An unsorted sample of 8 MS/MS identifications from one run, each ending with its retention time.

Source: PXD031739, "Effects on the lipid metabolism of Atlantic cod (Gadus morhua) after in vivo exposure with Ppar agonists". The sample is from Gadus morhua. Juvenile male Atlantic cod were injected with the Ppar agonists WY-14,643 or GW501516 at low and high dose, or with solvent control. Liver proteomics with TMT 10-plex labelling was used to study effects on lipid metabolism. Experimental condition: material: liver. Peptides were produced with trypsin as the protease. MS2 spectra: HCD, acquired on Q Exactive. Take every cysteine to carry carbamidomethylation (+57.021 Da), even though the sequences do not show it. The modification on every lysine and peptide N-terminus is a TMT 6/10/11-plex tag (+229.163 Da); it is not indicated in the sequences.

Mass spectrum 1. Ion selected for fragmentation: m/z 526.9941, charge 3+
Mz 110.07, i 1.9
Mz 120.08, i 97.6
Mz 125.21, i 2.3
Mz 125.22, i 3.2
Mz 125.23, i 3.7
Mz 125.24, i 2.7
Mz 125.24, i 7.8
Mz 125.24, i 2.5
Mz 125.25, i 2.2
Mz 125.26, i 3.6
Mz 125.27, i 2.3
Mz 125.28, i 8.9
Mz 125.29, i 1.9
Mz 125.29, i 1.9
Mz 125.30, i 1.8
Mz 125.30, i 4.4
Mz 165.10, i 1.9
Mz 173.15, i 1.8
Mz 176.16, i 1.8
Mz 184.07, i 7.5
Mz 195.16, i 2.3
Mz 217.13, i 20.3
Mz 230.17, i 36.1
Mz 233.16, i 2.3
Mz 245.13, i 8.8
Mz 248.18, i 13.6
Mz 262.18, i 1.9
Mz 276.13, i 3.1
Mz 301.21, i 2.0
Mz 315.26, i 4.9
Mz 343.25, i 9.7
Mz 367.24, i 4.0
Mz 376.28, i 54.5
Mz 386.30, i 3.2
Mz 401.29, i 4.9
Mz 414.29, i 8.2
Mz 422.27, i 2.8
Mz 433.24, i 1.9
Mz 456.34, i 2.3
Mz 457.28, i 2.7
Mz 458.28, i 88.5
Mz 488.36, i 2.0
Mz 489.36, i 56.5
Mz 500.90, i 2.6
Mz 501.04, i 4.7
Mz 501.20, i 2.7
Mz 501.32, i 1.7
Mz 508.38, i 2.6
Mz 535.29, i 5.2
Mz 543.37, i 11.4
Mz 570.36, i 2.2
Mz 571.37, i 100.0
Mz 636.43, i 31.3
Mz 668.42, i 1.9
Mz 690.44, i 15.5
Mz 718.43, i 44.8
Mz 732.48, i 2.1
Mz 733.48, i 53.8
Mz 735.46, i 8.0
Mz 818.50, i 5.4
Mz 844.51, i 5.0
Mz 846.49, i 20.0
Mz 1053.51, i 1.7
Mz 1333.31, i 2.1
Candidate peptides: {"IDLFQPFLK": "99%"}
Ion assignments: 571.37 -> b3, 120.08 -> F immonium, 458.28 -> b2, 489.36 -> y2, 376.28 -> y1, 733.48 -> y4, 718.43 -> b4, 230.17 -> tag ion, 636.43 -> y3, 217.13 -> internal PF-CO, 846.49 -> b5, 690.44 -> a4, 543.37 -> a3, 343.25 -> b1, 245.13 -> internal PF, 818.50 -> a5, 844.51 -> y5-NH3, 315.26 -> a1, 367.24 -> y4++, 276.13 -> internal FQ
tR = 85.7 min

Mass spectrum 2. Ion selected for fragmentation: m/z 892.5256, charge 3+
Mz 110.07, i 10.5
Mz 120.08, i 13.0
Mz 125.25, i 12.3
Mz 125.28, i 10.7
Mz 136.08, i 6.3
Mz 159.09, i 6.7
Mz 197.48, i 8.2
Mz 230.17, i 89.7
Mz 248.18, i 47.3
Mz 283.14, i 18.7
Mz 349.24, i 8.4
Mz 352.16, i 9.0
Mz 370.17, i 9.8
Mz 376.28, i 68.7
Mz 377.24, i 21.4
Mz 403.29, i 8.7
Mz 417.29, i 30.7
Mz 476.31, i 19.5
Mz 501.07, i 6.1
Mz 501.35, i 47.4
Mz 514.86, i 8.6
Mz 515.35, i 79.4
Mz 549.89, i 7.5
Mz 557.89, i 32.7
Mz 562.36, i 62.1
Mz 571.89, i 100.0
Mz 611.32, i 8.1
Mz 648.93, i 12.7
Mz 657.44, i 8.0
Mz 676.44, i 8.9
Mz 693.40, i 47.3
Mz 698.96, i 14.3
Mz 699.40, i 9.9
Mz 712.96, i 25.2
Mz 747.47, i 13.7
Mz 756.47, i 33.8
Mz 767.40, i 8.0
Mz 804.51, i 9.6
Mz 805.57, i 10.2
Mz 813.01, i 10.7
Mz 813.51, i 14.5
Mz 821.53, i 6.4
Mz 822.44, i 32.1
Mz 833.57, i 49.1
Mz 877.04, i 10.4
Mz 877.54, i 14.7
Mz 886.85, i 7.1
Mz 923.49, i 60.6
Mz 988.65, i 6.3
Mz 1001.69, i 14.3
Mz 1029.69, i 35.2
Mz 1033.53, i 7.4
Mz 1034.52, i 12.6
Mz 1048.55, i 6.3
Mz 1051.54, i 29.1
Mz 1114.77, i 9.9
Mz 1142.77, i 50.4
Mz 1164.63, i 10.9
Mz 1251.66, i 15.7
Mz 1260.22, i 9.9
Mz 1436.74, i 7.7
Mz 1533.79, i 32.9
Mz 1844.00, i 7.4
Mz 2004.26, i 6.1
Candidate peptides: {"FVKPVLPGQSLQTEMWK": "99%"}
Ion assignments: 571.89 -> b6++, 230.17 -> tag ion, 515.35 -> b5++, 376.28 -> y1, 562.36 -> y2, 923.49 -> y5, 1142.77 -> b6, 833.57 -> b3, 693.40 -> y3, 1029.69 -> b5, 756.47 -> b10++, 1533.79 -> y11, 822.44 -> y4, 417.29 -> b3++, 1051.54 -> y6, 712.96 -> b9++, 377.24 -> b1, 476.31 -> b2, 283.14 -> internal PGQ, 1251.66 -> y8, 877.54 -> b12++ 13C, 813.51 -> b11++ 13C, 1001.69 -> a5, 747.47 -> b10-H2O++, 120.08 -> F immonium, 648.93 -> b8++, 1034.52 -> y6-NH3, 1164.63 -> y7, 813.01 -> b11++, 877.04 -> b12++, 805.57 -> a3, 1114.77 -> a6, 370.17 -> internal PGQS, 349.24 -> a1, 611.32 -> internal PGQSLQ, 767.40 -> y11++, 1436.74 -> y10, 1033.53 -> y6-H2O, 886.85 -> p-NH3+++, 159.09 -> W immonium
tR = 75.6 min

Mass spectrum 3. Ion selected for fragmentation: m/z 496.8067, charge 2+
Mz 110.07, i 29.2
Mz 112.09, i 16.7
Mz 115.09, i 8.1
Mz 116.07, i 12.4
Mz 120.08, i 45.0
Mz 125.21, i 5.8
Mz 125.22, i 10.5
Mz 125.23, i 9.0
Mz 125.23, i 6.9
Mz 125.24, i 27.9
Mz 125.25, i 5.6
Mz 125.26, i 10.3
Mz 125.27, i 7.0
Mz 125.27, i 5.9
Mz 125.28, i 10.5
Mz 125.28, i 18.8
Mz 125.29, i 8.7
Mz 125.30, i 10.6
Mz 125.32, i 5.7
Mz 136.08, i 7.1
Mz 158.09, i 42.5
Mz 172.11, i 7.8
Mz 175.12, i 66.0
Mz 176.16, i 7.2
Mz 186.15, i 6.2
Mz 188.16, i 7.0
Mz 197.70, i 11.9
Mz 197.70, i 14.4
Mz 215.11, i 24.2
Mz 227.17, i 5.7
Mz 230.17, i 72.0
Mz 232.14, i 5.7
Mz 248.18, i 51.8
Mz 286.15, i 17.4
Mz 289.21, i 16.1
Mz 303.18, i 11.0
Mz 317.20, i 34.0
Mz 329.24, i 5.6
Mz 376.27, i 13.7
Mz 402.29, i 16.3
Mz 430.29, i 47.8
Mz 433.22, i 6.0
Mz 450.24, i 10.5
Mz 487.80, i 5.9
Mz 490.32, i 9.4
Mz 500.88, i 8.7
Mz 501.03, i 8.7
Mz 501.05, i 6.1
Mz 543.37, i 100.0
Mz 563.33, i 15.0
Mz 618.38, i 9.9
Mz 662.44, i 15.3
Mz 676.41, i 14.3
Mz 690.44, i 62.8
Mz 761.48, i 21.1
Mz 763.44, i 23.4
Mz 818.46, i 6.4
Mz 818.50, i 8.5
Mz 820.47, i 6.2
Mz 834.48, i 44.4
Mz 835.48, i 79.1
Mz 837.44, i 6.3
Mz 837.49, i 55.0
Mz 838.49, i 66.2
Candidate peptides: {"SILFAGR": "99%"}
Ion assignments: 543.37 -> b3, 230.17 -> tag ion, 175.12 -> y1, 690.44 -> b4, 430.29 -> b2, 120.08 -> F immonium, 158.09 -> y1-NH3, 317.20 -> b1, 215.11 -> y2-NH3, 761.48 -> b5, 286.15 -> y3-NH3, 112.09 -> R-NH3 immonium, 402.29 -> a2, 289.21 -> a1, 662.44 -> a4, 563.33 -> y5, 676.41 -> y6, 303.18 -> y3, 450.24 -> y4, 818.50 -> b6, 433.22 -> y4-NH3, 487.80 -> p-H2O++, 227.17 -> internal IL, 232.14 -> y2
tR = 51.1 min

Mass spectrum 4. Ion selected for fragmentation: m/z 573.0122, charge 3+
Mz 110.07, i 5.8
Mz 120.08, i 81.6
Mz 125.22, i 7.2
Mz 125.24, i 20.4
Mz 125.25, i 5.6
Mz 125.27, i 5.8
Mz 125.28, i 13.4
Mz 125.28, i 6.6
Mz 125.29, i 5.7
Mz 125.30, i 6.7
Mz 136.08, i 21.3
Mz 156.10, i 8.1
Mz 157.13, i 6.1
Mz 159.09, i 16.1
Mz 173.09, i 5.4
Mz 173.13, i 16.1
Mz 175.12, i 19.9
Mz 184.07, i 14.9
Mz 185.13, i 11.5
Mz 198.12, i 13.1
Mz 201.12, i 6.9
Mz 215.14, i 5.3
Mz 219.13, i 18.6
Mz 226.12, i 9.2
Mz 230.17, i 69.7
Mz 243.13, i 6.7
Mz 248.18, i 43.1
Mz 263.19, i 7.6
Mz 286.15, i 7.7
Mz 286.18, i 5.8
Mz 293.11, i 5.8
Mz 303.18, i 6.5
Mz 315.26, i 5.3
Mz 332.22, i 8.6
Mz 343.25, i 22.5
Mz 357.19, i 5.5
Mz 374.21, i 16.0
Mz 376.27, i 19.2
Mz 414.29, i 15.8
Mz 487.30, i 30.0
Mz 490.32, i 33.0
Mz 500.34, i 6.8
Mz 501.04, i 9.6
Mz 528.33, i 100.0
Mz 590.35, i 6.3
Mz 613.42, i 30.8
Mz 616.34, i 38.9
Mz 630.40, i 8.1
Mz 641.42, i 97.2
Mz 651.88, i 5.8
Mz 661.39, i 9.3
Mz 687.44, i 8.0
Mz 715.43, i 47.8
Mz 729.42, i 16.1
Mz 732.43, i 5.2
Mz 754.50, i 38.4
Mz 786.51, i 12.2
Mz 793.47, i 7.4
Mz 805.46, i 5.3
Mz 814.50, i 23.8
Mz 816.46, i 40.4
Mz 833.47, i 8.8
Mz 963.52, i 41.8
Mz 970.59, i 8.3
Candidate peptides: {"LANLLFSLELAQR": "99%"}
Ion assignments: 528.33 -> b3, 641.42 -> b4, 120.08 -> F immonium, 230.17 -> tag ion, 963.52 -> y8, 816.46 -> y7, 616.34 -> y5, 754.50 -> b5, 613.42 -> a4, 487.30 -> y4, 343.25 -> b1, 175.12 -> y1, 173.13 -> internal SL-CO, 729.42 -> y6, 374.21 -> y3, 414.29 -> b2, 185.13 -> internal LA, 970.59 -> b7-H2O, 286.15 -> y2-NH3, 201.12 -> internal SL, 500.34 -> a3, 243.13 -> internal LE, 303.18 -> y2, 157.13 -> internal LA-CO, 357.19 -> y3-NH3, 215.14 -> internal LE-CO, 315.26 -> a1
tR = 88.2 min

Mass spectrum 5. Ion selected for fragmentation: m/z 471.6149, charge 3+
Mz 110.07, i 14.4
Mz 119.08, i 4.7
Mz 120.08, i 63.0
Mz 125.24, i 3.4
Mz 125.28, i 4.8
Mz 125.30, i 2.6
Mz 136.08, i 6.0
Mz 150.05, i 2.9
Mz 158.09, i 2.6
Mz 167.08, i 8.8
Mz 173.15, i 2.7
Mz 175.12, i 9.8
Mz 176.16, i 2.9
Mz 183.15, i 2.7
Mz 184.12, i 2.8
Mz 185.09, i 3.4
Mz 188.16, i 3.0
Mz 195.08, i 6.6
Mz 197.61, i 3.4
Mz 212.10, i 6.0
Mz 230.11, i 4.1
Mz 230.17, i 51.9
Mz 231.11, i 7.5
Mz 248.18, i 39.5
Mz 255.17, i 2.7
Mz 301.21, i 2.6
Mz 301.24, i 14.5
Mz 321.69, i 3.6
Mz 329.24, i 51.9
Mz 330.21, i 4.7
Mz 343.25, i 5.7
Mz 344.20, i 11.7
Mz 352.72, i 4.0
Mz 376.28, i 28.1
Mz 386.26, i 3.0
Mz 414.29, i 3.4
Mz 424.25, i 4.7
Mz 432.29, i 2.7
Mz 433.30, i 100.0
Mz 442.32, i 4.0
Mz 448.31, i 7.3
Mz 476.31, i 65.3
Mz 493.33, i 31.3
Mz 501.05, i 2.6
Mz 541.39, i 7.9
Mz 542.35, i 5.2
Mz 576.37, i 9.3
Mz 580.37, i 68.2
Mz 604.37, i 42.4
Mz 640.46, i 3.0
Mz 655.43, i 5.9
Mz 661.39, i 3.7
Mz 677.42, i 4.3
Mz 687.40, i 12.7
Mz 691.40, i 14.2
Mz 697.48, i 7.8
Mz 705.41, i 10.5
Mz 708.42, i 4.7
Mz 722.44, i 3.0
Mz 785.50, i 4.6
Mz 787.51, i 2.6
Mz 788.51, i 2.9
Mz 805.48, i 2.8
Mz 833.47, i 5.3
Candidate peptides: {"VFQTQFGK": "99%"}
Ion assignments: 433.30 -> y2, 580.37 -> y3, 476.31 -> b2, 120.08 -> F immonium, 230.17 -> tag ion, 329.24 -> b1, 604.37 -> b3, 376.28 -> y1, 301.24 -> a1, 691.40 -> y4-NH3, 687.40 -> b4-H2O, 705.41 -> b4, 576.37 -> a3, 448.31 -> a2, 212.10 -> internal QT-H2O, 833.47 -> b5, 708.42 -> y4, 677.42 -> a4, 230.11 -> internal QT, 805.48 -> a5
tR = 56.9 min

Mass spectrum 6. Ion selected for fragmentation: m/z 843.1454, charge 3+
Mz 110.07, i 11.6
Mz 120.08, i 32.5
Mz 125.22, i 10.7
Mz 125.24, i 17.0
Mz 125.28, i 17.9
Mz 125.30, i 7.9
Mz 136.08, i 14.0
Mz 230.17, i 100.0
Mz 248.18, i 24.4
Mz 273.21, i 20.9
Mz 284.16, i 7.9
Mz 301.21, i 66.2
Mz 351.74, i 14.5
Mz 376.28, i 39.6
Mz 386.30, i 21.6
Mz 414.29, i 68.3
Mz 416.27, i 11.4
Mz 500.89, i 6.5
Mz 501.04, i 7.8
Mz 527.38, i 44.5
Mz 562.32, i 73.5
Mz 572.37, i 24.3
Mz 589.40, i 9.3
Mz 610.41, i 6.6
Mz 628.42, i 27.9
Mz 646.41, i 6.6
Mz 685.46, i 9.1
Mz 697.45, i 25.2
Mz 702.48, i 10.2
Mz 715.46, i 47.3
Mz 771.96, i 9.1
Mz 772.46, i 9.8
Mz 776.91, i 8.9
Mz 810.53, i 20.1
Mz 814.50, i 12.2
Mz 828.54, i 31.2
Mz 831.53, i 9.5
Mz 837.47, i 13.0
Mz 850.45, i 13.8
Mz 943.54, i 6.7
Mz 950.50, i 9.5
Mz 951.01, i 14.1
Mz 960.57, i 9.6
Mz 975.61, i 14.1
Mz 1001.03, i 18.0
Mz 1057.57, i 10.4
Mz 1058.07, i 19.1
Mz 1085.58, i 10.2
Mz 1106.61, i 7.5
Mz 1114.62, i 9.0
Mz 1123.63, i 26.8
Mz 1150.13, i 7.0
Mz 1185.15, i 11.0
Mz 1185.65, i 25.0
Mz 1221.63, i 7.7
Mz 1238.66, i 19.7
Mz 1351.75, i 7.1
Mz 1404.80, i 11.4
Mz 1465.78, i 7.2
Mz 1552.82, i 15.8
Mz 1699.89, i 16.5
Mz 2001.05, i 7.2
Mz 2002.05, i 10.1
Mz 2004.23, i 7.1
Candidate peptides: {"AIITSIFSNLDYEEIGRK": "99%"}
Ion assignments: 230.17 -> tag ion, 562.32 -> y7++, 414.29 -> b2, 301.21 -> b1, 715.46 -> b5, 527.38 -> b3, 376.28 -> y1, 120.08 -> F immonium, 828.54 -> b6, 628.42 -> b4, 1123.63 -> y7, 697.45 -> b5-H2O, 572.37 -> y3-NH3, 386.30 -> a2, 273.21 -> a1, 810.53 -> b6-H2O, 1238.66 -> y8, 1058.07 -> y16++ 13C, 1001.03 -> y15++, 1699.89 -> y12, 1552.82 -> y11, 351.74 -> y4++, 975.61 -> b7, 951.01 -> y14++ 13C, 136.08 -> Y immonium, 850.45 -> y12++, 837.47 -> p-NH3+++, 814.50 -> y5-NH3, 1404.80 -> b11, 416.27 -> y5++, 1057.57 -> y16++, 702.48 -> y4, 2002.05 -> y15 13C, 960.57 -> y6, 950.50 -> y14++, 831.53 -> y5, 589.40 -> y3, 685.46 -> y4-NH3, 776.91 -> y11++, 1221.63 -> y8-NH3, 1106.61 -> y7-NH3, 2001.05 -> y15, 1465.78 -> y10, 1351.75 -> y9, 943.54 -> y6-NH3, 610.41 -> b4-H2O
tR = 82.3 min

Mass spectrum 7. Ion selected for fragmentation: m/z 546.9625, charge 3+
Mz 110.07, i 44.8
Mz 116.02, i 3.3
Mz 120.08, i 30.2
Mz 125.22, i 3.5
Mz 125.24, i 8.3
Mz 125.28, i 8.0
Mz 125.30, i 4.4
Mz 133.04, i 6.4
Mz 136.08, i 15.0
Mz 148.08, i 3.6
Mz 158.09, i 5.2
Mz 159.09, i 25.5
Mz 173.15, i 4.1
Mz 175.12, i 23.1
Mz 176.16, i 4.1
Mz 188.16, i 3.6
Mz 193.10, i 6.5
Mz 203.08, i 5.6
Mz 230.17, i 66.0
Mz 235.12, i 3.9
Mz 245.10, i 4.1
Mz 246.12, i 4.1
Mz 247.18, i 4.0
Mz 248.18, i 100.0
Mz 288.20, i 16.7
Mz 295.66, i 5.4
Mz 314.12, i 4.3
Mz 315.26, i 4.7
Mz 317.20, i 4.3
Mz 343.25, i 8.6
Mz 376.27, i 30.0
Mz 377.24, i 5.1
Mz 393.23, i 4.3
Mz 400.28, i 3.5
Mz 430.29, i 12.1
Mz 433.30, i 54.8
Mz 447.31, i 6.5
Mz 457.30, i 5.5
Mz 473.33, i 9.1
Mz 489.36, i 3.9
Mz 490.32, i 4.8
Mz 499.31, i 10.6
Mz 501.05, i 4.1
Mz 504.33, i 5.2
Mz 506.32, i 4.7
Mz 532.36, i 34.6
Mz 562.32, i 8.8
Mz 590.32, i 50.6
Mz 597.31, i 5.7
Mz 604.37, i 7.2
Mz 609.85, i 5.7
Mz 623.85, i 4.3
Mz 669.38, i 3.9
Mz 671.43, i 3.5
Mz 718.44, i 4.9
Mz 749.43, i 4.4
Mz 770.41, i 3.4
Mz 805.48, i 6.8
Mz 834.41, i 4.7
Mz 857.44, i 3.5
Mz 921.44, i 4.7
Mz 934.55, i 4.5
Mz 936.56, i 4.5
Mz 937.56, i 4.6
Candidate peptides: {"SLCPM[+15.9949]SWVGK": "99%"}
Ion assignments: 230.17 -> tag ion, 433.30 -> y2, 590.32 -> b3, 532.36 -> y3, 376.27 -> y1, 159.09 -> W immonium, 430.29 -> b2, 562.32 -> a3, 805.48 -> y5, 133.04 -> C(cam) immonium, 718.44 -> y4, 921.44 -> b6, 834.41 -> b5, 317.20 -> b1, 857.44 -> b6-CH4SO, 770.41 -> b5-CH4SO
tR = 60.7 min

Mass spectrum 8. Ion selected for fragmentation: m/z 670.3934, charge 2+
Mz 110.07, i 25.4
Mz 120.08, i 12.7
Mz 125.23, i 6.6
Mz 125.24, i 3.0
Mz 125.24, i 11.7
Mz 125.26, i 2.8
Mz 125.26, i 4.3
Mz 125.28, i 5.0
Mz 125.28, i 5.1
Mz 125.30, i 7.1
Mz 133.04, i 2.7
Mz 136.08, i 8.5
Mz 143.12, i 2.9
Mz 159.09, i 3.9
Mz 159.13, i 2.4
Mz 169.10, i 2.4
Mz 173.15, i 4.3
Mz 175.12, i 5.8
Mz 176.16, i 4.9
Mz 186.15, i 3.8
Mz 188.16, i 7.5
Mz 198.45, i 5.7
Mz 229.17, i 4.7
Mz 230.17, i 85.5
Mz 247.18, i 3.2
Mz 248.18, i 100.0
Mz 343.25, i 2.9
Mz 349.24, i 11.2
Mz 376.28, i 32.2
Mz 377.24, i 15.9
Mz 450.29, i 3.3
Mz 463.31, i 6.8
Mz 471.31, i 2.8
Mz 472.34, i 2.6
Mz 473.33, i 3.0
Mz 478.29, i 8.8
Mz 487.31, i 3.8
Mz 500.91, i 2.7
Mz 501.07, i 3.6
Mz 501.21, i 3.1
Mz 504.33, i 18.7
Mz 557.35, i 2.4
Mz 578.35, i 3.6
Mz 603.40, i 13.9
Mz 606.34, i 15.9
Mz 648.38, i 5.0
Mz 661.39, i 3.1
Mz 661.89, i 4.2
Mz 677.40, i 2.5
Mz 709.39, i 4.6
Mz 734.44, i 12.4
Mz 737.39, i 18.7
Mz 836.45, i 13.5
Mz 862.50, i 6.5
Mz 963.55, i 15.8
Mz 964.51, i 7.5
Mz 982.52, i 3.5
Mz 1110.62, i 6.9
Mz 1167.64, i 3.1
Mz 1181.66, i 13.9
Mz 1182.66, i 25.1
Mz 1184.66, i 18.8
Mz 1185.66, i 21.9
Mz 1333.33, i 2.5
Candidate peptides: {"FTQMVQK": "99%"}
Ion assignments: 230.17 -> tag ion, 376.28 -> y1, 504.33 -> y2, 737.39 -> b4, 606.34 -> b3, 377.24 -> b1, 963.55 -> y6, 603.40 -> y3, 836.45 -> b5, 120.08 -> F immonium, 734.44 -> y4, 349.24 -> a1, 478.29 -> b2, 964.51 -> b6, 862.50 -> y5, 709.39 -> a4, 661.89 -> p-NH3++, 487.31 -> y2-NH3, 578.35 -> a3, 450.29 -> a2, 661.39 -> p-H2O++
tR = 50.7 min